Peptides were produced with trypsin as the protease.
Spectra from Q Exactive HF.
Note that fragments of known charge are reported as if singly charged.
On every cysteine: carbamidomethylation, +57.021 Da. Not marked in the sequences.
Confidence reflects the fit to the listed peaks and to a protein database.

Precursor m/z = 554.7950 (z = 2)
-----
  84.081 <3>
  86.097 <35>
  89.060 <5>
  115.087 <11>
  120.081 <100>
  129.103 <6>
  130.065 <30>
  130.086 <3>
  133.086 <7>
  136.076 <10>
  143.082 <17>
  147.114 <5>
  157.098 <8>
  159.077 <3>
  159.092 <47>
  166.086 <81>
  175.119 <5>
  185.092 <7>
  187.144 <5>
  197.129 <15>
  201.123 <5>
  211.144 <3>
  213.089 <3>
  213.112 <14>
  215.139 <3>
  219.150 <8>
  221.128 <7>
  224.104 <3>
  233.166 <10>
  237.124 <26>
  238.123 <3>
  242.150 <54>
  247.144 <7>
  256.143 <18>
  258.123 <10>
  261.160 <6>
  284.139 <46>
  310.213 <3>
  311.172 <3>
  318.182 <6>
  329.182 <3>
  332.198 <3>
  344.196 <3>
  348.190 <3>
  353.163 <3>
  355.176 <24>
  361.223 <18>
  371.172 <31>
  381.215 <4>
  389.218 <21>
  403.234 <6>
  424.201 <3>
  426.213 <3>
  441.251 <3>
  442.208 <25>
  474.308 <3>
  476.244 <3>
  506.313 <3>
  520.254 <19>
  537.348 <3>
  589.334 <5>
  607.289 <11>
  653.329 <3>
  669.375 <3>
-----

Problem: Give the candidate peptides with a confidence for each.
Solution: AAVFISPWAF [secure, 99%]

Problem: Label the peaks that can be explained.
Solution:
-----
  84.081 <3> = ?
  86.097 <35> = L/I immonium
  89.060 <5> = ?
  115.087 <11> = a2+
  120.081 <100> = F immonium
  129.103 <6> = ?
  130.065 <30> = ?
  130.086 <3> = ?
  133.086 <7> = ?
  136.076 <10> = ?
  143.082 <17> = b2+
  147.114 <5> = ?
  157.098 <8> = int. SP-CO
  159.077 <3> = ?
  159.092 <47> = W immonium
  166.086 <81> = y1+
  175.119 <5> = ?
  185.092 <7> = int. SP
  187.144 <5> = ?
  197.129 <15> = ?
  201.123 <5> = int. IS
  211.144 <3> = ?
  213.089 <3> = ?
  213.112 <14> = ?
  215.139 <3> = ?
  219.150 <8> = int. VF-CO
  221.128 <7> = ?
  224.104 <3> = ?
  233.166 <10> = int. FI-CO
  237.124 <26> = y2+
  238.123 <3> = ?
  242.150 <54> = b3+
  247.144 <7> = int. VF
  256.143 <18> = int. PW-CO
  258.123 <10> = int. WA
  261.160 <6> = int. FI
  284.139 <46> = int. PW
  310.213 <3> = ?
  311.172 <3> = ?
  318.182 <6> = int. AVF
  329.182 <3> = ?
  332.198 <3> = ?
  344.196 <3> = ?
  348.190 <3> = int. FIS
  353.163 <3> = int. SPW-H2O
  355.176 <24> = int. PWA
  361.223 <18> = a4+
  371.172 <31> = int. SPW
  381.215 <4> = ?
  389.218 <21> = b4+
  403.234 <6> = ?
  424.201 <3> = ?
  426.213 <3> = ?
  441.251 <3> = ?
  442.208 <25> = int. SPWA
  474.308 <3> = ?
  476.244 <3> = ?
  506.313 <3> = ?
  520.254 <19> = y4+
  537.348 <3> = ?
  589.334 <5> = b6+
  607.289 <11> = y5+
  653.329 <3> = ?
  669.375 <3> = ?
-----